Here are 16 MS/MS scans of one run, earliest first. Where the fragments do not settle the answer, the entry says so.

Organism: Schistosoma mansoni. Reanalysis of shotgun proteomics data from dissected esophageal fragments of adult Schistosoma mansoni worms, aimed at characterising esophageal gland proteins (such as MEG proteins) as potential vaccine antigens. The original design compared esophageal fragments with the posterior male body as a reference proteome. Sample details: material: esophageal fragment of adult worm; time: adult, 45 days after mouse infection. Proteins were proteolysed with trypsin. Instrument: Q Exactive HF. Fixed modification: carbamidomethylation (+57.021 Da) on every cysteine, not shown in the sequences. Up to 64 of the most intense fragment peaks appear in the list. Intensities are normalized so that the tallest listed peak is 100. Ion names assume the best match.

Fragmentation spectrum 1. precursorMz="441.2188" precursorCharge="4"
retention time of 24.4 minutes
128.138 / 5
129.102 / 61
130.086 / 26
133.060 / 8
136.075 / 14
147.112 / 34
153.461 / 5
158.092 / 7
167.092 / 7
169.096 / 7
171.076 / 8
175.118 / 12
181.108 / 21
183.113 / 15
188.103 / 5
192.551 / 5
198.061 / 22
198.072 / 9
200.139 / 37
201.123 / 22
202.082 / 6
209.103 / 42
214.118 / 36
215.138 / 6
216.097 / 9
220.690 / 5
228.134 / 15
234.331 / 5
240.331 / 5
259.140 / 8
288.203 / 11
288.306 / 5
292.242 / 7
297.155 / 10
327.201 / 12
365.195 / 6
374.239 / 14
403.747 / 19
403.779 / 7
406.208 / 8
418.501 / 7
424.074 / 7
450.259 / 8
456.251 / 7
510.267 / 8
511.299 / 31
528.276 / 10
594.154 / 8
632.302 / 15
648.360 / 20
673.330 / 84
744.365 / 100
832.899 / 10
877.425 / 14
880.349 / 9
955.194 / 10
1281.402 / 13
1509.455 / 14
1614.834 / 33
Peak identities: 129.102 -> y1-18, 130.086 -> y1-17, 147.112 -> y1, 214.118 -> b2, 327.201 -> b3, 374.239 -> y3, 510.267 -> b5-18, 511.299 -> y4, 528.276 -> b5, 648.360 -> y5, 877.425 -> y7
First choice: VNLNSANTANDHHNLK
Certainty: 98%
Modified residues: none; Chemical formula: C72H116N26O26; Theoretical neutral mass: 1760.8554 Da; Error: -5.3 ppm; Protein: TROVE domain-containing protein (A0A5K4F4H8); Species: Schistosoma mansoni

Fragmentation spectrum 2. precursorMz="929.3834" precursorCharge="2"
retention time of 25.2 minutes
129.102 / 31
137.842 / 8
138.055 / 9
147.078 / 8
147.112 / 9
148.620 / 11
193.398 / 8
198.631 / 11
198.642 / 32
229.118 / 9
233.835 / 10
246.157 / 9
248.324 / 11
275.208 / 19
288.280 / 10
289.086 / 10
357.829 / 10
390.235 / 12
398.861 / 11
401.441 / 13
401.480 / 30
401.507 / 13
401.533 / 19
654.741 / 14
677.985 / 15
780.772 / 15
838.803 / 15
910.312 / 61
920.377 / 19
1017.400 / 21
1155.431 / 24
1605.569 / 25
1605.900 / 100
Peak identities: no assignments
First choice: no confident match

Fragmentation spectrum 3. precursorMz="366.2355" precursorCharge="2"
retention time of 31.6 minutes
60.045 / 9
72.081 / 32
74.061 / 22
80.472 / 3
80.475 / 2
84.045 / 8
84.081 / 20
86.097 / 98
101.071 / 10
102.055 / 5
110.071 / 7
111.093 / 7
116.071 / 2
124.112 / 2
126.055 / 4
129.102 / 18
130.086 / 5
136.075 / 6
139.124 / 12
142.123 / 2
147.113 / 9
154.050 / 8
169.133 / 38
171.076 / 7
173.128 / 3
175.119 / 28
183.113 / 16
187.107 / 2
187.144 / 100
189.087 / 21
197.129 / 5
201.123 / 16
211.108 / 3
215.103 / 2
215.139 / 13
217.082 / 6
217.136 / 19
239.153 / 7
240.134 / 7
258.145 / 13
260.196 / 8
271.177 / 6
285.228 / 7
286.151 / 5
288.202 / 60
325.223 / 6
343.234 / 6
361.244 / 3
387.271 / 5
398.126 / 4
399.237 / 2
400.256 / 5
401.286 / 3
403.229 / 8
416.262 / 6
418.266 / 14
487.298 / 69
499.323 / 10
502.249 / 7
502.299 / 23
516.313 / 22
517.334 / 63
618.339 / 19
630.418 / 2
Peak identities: 72.081 -> V immonium, 74.061 -> a1, 84.081 -> K-17 immonium, 86.097 -> L/I immonium, 129.102 -> y1-18, 130.086 -> y1-17, 147.113 -> y1, 187.144 -> a2, 197.129 -> b2-18, 201.123 -> y4-17^2, 215.139 -> b2, 240.134 -> VGT-18 internal, 258.145 -> VGT internal, 260.196 -> y2, 343.234 -> y3-18, 361.244 -> y3, 400.256 -> y4-18, 418.266 -> y4, 499.323 -> y5-18, 517.334 -> y5, 630.418 -> y6
First choice: TIVGTLK
Certainty: 98%
Modified residues: none; Chemical formula: C33H62N8O10; Theoretical neutral mass: 730.4589 Da; Error: -3.3 ppm; Protein: U6 snRNA-associated Sm-like protein LSm8 (LSM8, A0A3Q0KTE3); Species: Schistosoma mansoni

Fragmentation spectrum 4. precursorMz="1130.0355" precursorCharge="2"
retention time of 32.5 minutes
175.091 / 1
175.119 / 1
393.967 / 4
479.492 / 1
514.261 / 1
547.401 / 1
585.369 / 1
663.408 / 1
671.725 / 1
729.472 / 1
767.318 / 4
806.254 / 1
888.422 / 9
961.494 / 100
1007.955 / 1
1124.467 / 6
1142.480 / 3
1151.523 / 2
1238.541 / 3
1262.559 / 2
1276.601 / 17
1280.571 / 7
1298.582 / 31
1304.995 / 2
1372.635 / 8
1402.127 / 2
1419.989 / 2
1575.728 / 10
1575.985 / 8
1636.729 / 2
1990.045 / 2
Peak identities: no assignments
First choice: no reliable match

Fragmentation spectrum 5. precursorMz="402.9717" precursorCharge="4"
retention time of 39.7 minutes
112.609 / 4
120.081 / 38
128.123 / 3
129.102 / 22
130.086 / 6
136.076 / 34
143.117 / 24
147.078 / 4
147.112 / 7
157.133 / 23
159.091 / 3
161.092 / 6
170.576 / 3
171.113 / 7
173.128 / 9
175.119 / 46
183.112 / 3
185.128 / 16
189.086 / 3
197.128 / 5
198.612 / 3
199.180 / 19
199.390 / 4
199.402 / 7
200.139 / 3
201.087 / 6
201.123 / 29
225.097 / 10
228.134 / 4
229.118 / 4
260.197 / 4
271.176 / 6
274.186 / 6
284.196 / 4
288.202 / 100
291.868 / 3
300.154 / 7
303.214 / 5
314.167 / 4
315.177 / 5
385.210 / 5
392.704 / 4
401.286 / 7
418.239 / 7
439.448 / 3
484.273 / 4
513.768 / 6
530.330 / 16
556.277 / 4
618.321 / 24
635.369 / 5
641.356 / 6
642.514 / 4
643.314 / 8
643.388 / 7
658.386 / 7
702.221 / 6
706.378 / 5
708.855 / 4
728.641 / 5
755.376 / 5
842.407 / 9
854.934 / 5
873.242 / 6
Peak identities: no assignments
First choice: unassigned

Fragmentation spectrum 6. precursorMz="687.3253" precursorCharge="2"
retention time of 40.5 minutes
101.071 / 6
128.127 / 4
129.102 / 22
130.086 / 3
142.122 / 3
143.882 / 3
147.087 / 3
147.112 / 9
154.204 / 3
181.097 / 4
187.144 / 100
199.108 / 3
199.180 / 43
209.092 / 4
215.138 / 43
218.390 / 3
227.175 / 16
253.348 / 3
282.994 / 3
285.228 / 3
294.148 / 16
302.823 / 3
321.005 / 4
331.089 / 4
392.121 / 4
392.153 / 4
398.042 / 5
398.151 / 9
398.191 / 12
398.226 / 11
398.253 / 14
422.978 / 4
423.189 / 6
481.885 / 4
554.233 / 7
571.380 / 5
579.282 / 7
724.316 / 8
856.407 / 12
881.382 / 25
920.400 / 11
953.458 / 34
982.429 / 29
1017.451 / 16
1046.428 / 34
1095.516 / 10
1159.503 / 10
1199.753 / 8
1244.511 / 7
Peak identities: 129.102 -> y1-18, 130.086 -> y1-17, 147.112 -> y1, 187.144 -> a2, 215.138 -> b2, 392.153 -> NNY internal, 423.189 -> y3, 554.233 -> y4, 881.382 -> y7-64, 982.429 -> y8-64, 1046.428 -> y8, 1095.516 -> y9-64, 1159.503 -> y9
First choice: TIITNNYMM[+15.9949]EK
Certainty: 95%
Modified residues: oxidation on M9; Chemical formula: C58H96N14O20S2; Theoretical neutral mass: 1372.6367 Da; Error: -0.5 ppm; Protein: Phosphatidylinositol transfer protein (A0A5K4FAB3); Species: Schistosoma mansoni

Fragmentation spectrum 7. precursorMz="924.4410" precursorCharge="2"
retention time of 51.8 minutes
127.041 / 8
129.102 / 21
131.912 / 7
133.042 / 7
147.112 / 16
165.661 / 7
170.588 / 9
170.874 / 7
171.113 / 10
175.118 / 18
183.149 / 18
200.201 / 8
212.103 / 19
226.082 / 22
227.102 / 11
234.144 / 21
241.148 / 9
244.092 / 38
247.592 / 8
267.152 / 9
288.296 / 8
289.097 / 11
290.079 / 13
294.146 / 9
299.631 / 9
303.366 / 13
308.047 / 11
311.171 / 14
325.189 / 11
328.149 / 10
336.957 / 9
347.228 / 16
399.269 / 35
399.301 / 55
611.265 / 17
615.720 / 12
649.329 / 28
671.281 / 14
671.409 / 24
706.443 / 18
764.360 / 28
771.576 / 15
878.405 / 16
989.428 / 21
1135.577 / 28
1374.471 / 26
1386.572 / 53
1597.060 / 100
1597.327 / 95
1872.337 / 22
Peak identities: 129.102 -> y1-18, 147.112 -> y1, 226.082 -> b2-18, 234.144 -> y2, 244.092 -> b2, 347.228 -> y3, 671.409 -> y6
First choice: ENIDNQDFSNPNILSK
Certainty: 90%
Modified residues: none; Chemical formula: C78H122N22O30; Theoretical neutral mass: 1846.8697 Da; Error: -1.2 ppm; Protein: Protein kinase domain-containing protein (A0A5K4F6K2); Species: Schistosoma mansoni

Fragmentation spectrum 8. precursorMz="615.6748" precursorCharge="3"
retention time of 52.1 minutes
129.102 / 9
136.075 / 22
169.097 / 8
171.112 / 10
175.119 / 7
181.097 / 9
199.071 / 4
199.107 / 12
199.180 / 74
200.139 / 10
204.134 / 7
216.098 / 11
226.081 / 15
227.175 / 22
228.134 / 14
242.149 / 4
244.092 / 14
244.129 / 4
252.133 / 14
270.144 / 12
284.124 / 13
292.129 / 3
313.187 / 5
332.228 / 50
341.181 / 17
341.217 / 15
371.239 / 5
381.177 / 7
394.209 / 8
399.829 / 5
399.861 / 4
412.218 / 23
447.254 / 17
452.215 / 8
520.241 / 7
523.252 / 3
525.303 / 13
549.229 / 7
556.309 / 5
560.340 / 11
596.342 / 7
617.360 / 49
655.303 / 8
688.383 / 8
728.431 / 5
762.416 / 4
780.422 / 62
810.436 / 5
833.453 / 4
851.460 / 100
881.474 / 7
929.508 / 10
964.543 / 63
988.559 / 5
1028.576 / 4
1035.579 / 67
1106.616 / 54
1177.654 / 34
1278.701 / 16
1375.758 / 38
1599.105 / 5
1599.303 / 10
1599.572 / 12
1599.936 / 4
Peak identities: no assignments
First choice: none found

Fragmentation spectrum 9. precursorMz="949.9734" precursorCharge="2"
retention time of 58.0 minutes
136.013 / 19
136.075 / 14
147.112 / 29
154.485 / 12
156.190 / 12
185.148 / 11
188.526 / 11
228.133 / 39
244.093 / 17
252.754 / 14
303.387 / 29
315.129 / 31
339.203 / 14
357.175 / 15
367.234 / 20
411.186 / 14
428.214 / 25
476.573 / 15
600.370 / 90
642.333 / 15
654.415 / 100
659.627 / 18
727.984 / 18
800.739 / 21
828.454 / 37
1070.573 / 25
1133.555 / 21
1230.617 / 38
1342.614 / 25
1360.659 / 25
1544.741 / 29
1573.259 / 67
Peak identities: 147.112 -> y1, 228.133 -> b2, 357.175 -> b3, 411.186 -> b4-17, 428.214 -> b4
First choice: LNEALQNEIEQNENIK
Certainty: 80%

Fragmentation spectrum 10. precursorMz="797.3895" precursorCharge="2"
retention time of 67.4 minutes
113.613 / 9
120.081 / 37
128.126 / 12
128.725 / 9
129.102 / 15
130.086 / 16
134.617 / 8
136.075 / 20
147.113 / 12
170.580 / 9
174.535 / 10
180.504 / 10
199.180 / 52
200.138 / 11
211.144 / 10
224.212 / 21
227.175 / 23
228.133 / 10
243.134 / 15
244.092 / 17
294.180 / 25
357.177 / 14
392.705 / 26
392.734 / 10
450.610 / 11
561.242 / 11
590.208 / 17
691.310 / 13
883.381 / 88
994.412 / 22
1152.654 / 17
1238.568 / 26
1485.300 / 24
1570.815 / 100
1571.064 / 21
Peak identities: 120.081 -> F immonium, 129.102 -> y1-18, 130.086 -> y1-17, 147.113 -> y1, 199.180 -> a2, 200.138 -> NL-28 internal, 227.175 -> b2, 228.133 -> NL internal, 243.134 -> LE internal, 244.092 -> EN internal, 294.180 -> y2, 357.177 -> LEN internal, 590.208 -> PDDFD internal, 883.381 -> y7, 994.412 -> y8-17, 1238.568 -> y10
First choice: LLENLQPDDFDFK
Certainty: 85%
Modified residues: none; Chemical formula: C73H108N16O24; Theoretical neutral mass: 1592.7722 Da; Error: -4.9 ppm; Protein: Putative zinc finger protein (A0A3Q0KTR7); Species: Schistosoma mansoni

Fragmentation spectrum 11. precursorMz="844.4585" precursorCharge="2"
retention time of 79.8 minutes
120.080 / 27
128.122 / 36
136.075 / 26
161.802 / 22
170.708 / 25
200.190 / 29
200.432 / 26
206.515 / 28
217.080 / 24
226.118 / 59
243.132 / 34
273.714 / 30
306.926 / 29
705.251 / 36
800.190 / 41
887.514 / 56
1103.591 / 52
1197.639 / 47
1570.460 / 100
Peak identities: no assignments
First choice: unidentified

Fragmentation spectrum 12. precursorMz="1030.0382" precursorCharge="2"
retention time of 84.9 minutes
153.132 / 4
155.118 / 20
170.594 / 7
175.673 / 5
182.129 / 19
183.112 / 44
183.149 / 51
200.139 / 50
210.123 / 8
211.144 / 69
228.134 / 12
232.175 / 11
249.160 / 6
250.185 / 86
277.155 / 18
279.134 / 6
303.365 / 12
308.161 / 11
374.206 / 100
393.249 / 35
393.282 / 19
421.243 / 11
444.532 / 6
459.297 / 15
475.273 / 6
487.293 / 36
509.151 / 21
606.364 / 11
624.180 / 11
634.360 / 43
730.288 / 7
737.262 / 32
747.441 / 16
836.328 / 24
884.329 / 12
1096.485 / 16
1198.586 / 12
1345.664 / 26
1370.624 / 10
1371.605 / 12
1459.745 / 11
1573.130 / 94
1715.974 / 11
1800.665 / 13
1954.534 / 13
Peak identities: no assignments
First choice: unidentified

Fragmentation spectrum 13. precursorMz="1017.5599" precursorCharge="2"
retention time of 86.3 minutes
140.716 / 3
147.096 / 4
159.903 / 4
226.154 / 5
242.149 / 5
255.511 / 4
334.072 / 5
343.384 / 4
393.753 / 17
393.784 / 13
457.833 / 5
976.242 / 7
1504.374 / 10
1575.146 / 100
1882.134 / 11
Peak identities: no assignments
First choice: no confident match

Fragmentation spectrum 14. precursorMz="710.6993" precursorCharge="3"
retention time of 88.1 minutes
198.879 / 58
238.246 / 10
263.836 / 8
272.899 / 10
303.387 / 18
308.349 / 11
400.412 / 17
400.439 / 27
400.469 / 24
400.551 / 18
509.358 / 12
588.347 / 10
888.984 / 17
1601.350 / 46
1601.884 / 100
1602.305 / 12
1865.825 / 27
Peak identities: no assignments
First choice: none found

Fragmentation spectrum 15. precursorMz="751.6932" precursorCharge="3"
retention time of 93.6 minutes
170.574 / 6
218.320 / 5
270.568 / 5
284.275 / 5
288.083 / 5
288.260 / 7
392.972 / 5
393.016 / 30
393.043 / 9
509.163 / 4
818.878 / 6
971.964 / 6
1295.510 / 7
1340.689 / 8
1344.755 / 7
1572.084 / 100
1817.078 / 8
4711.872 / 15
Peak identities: no assignments
First choice: not identified

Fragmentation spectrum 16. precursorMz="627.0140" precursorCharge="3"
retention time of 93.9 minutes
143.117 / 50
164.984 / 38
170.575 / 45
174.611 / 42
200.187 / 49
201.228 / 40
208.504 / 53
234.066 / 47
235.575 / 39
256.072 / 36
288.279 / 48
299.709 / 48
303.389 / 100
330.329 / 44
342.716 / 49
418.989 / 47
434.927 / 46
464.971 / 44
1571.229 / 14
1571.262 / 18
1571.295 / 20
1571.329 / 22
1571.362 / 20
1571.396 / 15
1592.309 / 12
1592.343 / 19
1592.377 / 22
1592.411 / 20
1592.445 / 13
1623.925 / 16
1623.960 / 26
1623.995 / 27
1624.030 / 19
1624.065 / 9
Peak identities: no assignments
First choice: not identified